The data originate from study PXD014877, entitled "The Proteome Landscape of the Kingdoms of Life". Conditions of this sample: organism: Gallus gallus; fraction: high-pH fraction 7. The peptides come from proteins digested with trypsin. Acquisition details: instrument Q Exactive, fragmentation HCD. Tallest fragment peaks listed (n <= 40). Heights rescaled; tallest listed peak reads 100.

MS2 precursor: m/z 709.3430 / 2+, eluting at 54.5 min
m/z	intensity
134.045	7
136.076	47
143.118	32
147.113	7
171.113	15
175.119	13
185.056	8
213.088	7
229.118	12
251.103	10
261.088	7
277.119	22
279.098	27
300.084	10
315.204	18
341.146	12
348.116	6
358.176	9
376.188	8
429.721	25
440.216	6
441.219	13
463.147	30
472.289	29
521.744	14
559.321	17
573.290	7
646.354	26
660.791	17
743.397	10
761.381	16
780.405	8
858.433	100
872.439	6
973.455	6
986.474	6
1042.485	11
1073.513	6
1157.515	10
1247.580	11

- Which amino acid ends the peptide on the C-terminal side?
  Lysine, i.e. K.

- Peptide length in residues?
  It contains 14 residues.

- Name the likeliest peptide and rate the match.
  GISSSNEGIEEPAK (99%)

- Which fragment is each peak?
  147.113 [y1+], 315.204 [y3+], 573.290 [y5+], 743.397 [y7+], 872.439 [y8+], 986.474 [y9+], 1073.513 [y10+], 1247.580 [y12+], 171.113 [b2+], 143.118 [a2+]

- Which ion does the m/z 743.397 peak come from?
  The m/z 743.397 peak is y7+, meaning the last 7 residues (GIEEPAK), charge 1+.

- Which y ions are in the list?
  y1, y3, y5, y7, y8, y9, y10 and y12.

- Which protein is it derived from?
  CDKN2A interacting protein (CDKN2AIP, A0A8V0Y0F7, Gallus gallus), residues 112 to 125.

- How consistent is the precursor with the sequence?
  The calculated m/z is 709.3439, so the error is -1.3 ppm.